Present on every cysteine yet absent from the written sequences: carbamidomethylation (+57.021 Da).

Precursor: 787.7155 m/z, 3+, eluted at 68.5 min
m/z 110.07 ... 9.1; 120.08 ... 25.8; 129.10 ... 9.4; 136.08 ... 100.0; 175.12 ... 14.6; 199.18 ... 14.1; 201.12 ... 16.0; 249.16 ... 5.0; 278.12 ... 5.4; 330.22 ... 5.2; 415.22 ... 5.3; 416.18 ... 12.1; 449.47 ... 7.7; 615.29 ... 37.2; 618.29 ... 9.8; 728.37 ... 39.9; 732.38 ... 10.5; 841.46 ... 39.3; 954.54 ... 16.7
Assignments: 120.08 immonium F, 136.08 immonium Y, 175.12 y1, 278.12 int. YN, 615.29 y4, 618.29 b6, 728.37 y5, 841.46 y6, 954.54 y7
Assignment: PATYGQFYGGDSYIILYNYR 0.90
Mods: none; Elemental formula: C112H153N25O32; Mass error: +5.6 ppm; Bond coverage: 6 of 19; Observed mass: 2360.125 Da; Cleavage: one end was not made by the enzyme; Order not fixed by the main ion series: P1-Q6, F7-Y13, Y17-Y19

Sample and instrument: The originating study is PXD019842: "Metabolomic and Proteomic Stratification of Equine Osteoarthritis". The sample was taken from Equus caballus. Digested with trypsin. Acquisition instrument: Q Exactive.